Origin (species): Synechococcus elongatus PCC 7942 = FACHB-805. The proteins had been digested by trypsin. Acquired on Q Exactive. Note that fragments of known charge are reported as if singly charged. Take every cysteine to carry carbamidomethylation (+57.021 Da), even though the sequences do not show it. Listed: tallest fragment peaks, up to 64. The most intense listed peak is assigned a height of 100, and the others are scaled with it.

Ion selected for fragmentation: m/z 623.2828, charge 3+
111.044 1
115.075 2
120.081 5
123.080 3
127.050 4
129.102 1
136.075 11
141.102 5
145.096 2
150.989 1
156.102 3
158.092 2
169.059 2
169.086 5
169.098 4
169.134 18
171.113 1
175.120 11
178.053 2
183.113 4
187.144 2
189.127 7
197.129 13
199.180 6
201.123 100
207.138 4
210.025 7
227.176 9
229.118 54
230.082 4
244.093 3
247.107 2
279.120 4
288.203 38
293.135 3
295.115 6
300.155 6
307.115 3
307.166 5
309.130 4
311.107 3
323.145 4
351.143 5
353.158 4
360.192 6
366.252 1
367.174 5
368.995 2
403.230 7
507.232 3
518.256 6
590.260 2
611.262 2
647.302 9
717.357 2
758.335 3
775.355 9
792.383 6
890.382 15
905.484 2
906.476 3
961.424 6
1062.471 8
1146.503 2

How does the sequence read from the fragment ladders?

Precursor at m/z 623.2828 and 3+, hence neutral mass 1866.827 Da.

Stepping through the y ions from the C-terminus, beginning from water plus a proton (19.018):
y1 175.120: +156.102 = R
y2 288.203: +113.083 = L/I
y3 403.230: +115.027 = D
y4 518.256: +115.026 = D
y5 647.302: +129.046 = E
y6 775.355: +128.053 = Q
y7 890.382: +115.027 = D
y8 961.424: +71.042 = A
y9 1062.471: +101.047 = T
Intact peptide (MH+) less the final y ion: 805.36 = a gap of unknown composition

Take a proton (1.007) as the start and read the b series from the N-terminus:
b2 229.118: +228.111 = possibly D + L/I, or E + V, or M + P
b3 300.155: +71.037 = A

The complement of y 1062.471 lies 506.22 from b 300.155: a gap of unknown composition

That gives [228.111 Da]A[506.22 Da]TADQEDDLR; these steps do not settle the rest. Each L may be isoleucine.

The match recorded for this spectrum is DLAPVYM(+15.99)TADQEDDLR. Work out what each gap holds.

228.111 Da is DL, whose residues add up to 228.111.
506.22 Da is PVYM(+15.99), whose residues add up to 506.220.
The whole peptide comes to 1866.831 Da, against 1866.827 measured.

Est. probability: 0.99
Fragment ions: 201.123 -> a2 | 229.118 -> b2 | 288.203 -> y2 | 169.134 -> int. PV-28 | 890.382 -> y7 | 197.129 -> int. PV | 175.120 -> y1 | 136.075 -> immonium Y | 647.302 -> y5 | 775.355 -> y6 | 1062.471 -> y9 | 403.230 -> y3 | 360.192 -> int. PVY | 961.424 -> y8 | 518.256 -> y4 | 300.155 -> b3 | 141.102 -> int. AP-28 | 169.098 -> int. AP | 311.107 -> int. YM(+15.99) | 758.335 -> y6-17 | 244.093 -> int. DQ | 158.092 -> y1-17